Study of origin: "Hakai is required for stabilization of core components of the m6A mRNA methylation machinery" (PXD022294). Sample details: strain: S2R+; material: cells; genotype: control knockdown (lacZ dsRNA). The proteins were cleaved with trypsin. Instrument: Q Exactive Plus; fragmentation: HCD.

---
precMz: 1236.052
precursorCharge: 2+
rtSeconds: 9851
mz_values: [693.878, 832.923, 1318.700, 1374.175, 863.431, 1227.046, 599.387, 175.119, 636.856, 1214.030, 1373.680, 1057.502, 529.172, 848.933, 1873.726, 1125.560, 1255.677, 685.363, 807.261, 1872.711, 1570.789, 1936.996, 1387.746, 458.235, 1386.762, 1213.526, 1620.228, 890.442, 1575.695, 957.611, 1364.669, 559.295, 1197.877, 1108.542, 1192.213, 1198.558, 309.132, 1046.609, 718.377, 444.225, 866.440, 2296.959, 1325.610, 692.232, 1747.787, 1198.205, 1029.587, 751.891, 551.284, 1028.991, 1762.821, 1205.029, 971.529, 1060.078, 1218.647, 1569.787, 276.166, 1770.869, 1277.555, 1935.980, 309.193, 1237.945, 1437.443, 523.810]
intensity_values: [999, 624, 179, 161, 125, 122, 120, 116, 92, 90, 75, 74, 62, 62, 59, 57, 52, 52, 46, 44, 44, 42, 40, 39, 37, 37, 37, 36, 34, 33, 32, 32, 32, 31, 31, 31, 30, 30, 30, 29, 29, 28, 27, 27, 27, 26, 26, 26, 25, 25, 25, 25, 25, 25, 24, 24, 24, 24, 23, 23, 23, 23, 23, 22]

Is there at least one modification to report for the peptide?
Yes, N-ethylmaleimide on C1.

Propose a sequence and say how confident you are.
#1 C(+125.05)EGGGYDYDNPEQYRPLLTR (confidence 0.99)

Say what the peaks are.
175.12 y1, 276.17 y2, 529.17 b5, 599.39 y5, 636.86 y10^2, 685.36 y11-NH3^2, 692.23 b6, 693.88 y11^2, 807.26 b7, 832.92 y13^2, 890.44 y14^2, 1028.99 y17^2, 1029.59 y8-NH3, 1046.61 y8, 1057.50 y18^2, 1227.05 prec-H2O^2, 1255.68 y10-NH3, 1872.71 b15, 1873.73 b15 13C